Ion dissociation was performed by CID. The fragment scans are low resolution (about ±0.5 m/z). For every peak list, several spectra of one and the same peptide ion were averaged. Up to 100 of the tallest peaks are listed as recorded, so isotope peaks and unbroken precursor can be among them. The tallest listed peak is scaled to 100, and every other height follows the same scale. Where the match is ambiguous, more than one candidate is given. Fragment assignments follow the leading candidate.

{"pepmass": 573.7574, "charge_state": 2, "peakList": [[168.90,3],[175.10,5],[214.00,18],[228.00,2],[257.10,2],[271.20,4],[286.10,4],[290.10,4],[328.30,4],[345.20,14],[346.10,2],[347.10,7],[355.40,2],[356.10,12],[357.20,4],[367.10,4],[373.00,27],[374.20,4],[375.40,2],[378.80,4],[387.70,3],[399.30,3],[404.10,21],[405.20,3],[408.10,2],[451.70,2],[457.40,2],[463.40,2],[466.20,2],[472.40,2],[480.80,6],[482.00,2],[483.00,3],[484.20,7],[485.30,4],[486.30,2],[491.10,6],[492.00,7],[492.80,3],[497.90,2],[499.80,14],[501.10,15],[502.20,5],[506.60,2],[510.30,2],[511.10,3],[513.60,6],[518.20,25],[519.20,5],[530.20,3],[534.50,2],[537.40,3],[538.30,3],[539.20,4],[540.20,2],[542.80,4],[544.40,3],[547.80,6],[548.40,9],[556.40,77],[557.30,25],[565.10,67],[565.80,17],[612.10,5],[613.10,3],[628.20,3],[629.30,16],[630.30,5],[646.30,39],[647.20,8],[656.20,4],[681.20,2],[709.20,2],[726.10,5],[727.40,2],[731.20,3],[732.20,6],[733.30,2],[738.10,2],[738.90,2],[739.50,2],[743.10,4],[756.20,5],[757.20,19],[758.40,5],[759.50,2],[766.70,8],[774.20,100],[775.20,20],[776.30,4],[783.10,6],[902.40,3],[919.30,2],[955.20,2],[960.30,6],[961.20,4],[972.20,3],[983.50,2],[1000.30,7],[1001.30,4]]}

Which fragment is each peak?
175.10 = y1; 290.10 = y2; 347.10 = y3; 404.10 = y4; 518.20 = y5; 646.30 = y6; 774.20 = y7; 960.30 = y8; 373.00 = b2; 501.10 = b3; 629.30 = b4; 972.20 = b8; 628.20 = y6-H2O; 757.20 = y7-NH3; 356.10 = b2-NH3; 484.20 = b3-NH3; 612.10 = b4-NH3; 345.20 = a2; 565.10 = parent-H2O++; 357.20 = b2-NH3 13C; 405.20 = y4 13C; 502.20 = b3 13C; 519.20 = y5 13C; 630.30 = b4 13C; 647.20 = y6 13C; 775.20 = y7 13C; 961.20 = y8 13C

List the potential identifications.
WWQQNGGDR, 99%

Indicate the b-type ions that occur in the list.
b2, b3, b4 and b8.

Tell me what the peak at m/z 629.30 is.
What appears at m/z 629.30 is b4, namely the first 4 residues (WWQQ), charge 1+.

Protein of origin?
Zinc chaperone YeiR (yeiR, P33030), residues 168 to 176.